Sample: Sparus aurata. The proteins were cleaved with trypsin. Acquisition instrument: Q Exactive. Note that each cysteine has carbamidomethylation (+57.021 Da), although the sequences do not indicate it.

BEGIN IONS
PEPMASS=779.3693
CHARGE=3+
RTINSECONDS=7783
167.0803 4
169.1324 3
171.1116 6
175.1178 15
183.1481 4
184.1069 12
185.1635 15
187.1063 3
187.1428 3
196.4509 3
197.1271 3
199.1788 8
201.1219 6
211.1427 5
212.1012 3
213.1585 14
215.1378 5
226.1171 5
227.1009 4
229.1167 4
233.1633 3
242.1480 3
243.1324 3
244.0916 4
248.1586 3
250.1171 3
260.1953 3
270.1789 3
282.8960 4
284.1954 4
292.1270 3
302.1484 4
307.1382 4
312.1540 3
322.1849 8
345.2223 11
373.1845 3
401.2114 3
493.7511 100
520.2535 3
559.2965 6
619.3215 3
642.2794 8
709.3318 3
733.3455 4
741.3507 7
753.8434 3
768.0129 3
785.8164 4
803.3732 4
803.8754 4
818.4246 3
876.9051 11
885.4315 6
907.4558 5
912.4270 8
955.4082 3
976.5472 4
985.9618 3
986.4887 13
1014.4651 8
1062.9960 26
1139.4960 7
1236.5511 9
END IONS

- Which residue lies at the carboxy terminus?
  Arginine, R.

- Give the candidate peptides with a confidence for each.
  NPPGFAFVEFEDPRDASDAVR (prob. 0.99)

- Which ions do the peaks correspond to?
  493.7511: y9++, 1062.9960: y19++, 175.1178: y1, 986.4887: y9, 184.1069: a2, 876.9051: y15++, 345.2223: y3, 912.4270: y16++, 1014.4651: y18++, 642.2794: int PRDASD, 741.3507: y20+++, 201.1219: int VE-CO, 171.1116: int AV, 803.8754: y14++ isotope, 733.3455: y7, 803.3732: y14++, 302.1484: int PGF, 229.1167: int VE, 619.3215: int PGFAFV, 212.1012: b2, 373.1845: int PGFA, 520.2535: int PGFAF, 985.9618: y17++, 292.1270: b3-NH3, 753.8434: y13++